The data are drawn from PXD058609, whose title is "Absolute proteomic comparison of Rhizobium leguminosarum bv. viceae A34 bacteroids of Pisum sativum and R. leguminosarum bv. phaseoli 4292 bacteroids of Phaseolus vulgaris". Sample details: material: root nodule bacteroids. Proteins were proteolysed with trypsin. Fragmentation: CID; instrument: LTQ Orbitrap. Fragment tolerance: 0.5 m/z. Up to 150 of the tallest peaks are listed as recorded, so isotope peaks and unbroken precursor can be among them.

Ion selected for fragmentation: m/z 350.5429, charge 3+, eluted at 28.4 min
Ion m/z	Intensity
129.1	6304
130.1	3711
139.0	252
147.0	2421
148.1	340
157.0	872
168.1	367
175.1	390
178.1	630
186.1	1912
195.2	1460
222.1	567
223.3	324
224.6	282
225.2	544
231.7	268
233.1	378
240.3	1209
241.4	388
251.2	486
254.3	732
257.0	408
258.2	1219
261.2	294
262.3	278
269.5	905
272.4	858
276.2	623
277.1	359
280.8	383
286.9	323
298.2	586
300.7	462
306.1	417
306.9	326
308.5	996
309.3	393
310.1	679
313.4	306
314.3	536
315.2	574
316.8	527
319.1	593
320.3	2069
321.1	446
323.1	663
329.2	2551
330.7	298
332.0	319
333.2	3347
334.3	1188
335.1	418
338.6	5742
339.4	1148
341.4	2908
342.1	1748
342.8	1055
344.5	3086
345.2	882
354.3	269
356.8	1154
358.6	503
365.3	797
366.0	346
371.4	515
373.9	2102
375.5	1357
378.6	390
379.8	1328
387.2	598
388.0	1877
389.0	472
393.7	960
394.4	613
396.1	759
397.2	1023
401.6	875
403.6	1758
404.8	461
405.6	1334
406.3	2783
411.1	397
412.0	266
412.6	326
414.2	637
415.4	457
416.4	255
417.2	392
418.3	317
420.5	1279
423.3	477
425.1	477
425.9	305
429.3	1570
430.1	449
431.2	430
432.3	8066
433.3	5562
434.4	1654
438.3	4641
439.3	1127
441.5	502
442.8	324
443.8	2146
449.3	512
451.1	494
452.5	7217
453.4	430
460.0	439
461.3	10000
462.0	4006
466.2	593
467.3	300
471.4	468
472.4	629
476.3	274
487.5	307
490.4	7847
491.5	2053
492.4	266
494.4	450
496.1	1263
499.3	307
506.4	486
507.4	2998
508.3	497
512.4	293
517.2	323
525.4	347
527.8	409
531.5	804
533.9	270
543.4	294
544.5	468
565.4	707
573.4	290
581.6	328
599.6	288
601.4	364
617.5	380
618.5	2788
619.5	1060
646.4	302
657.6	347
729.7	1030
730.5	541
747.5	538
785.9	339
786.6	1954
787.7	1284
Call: RYLGKGVEK 0.99
Calculated mass: 1048.6029 Da; Error: +3.7 ppm; Backbone bonds with an ion: 7 of 8; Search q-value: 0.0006; Protein match: Enolase (eno, A0A8G2J1N4); Position in protein: 57-65; Measured neutral mass: 1048.607 Da
Peak identities:
276.2 y2
432.3 y4
617.5 y6
320.3 b2
490.4 b4
338.6 b6^2
388.0 b7^2
452.5 b8^2
258.2 y2-H2O
129.1 a1 or y1-H2O
344.5 p-H2O^3
491.5 b4 13C